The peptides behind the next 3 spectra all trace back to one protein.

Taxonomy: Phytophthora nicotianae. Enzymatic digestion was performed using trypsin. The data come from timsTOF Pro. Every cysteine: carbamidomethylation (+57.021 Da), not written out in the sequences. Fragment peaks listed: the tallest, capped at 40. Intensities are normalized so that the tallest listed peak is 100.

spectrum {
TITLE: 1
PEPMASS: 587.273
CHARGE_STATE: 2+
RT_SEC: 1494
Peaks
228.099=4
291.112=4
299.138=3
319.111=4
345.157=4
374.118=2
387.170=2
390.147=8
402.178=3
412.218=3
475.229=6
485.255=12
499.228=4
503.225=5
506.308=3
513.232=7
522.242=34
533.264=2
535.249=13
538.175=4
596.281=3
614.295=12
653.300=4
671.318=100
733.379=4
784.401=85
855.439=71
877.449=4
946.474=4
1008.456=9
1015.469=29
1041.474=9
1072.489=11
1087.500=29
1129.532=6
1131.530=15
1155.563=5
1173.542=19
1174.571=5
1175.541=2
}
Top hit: TGCALGEYFR
Reliability: very high
Annotated peaks: 485.255 = y3, 614.295 = y4, 671.318 = y5, 784.401 = y6, 855.439 = y7, 1015.469 = y8, 1072.489 = y9, 319.111 = b3, 390.147 = b4, 503.225 = b5, 596.281 = y4-H2O, 653.300 = y5-H2O, 499.228 = y8-H2O^2+, 291.112 = a3, 1173.542 = precursor

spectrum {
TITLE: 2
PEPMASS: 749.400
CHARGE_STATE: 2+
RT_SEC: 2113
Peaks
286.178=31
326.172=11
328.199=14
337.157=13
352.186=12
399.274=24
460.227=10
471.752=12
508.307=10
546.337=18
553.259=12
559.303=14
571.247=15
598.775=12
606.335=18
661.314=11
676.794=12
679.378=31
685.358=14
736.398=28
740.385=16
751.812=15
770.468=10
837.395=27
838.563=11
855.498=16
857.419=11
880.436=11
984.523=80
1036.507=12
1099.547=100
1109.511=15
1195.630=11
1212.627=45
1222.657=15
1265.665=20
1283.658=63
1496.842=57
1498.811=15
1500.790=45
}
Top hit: TLAIDFTNNFITK
Reliability: very high
Annotated peaks: 508.307 = y4, 736.398 = y6, 984.523 = y8, 1099.547 = y9, 1212.627 = y10, 1283.658 = y11, 286.178 = b3, 1265.665 = y11-H2O, 740.385 = precursor-H2O^2+

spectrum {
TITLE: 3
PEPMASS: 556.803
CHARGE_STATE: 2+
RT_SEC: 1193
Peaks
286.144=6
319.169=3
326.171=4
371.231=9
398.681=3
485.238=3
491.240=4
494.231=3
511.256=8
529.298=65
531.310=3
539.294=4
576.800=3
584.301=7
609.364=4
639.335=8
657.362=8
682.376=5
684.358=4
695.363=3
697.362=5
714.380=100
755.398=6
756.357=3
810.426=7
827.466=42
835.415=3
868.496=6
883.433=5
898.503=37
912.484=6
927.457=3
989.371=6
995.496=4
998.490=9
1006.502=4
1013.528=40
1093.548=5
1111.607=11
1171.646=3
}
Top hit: VDALGQPIDGK
Reliability: very high
Annotated peaks: 529.298 = y5, 657.362 = y6, 714.380 = y7, 827.466 = y8, 898.503 = y9, 1013.528 = y10, 286.144 = b3, 584.301 = b6, 697.362 = y7-NH3, 810.426 = y8-NH3, 326.171 = int PID

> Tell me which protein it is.
ATP synthase subunit alpha (atp1, A0A222AK68).

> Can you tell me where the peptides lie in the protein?
VDALGQPIDGK (106-116), TGCALGEYFR (247-256), TLAIDFTNNFITK (497-509).

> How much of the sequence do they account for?
34 of 509 amino acid residues (7%).